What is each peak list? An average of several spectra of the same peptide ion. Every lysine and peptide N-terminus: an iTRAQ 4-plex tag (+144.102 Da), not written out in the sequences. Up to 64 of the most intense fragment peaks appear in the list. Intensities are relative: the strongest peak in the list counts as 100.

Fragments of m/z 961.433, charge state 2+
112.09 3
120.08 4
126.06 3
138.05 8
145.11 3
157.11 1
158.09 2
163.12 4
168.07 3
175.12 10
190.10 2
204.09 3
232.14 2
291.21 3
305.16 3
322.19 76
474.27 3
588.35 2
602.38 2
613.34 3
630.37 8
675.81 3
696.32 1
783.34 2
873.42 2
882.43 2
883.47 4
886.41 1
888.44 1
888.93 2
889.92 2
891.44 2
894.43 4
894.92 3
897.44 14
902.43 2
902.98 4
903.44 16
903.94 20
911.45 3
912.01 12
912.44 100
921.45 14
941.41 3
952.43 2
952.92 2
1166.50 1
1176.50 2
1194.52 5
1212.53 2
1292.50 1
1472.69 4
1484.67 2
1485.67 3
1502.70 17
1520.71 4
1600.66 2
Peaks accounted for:
912.44: precursor-H3PO4²⁺
322.19: y2
1502.70: b14-H3PO4
175.12: y1
630.37: b4
1194.52: y12-H3PO4
883.47: b7-H3PO4
120.08: imm F
675.81: y13-H3PO4²⁺
305.16: y2-NH3
941.41: y9
613.34: b4-NH3
145.11: whole tag
474.27: b3
112.09: imm R-NH3
232.14: b1
952.92: precursor-NH3²⁺
158.09: y1-NH3
952.43: precursor-H2O²⁺
783.34: y7
602.38: a4
1292.50: y12
696.32: y6
157.11: y1-H2O
Candidates, best first: {"SLERPSS[Phospho]SASMAGDFR": "low, 60%", "SLERPS[Phospho]SSASMAGDFR": "low, 40%"}
The peaks do not settle the modification site.

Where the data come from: Organism: Mus musculus. The experiment used HCD for fragmentation.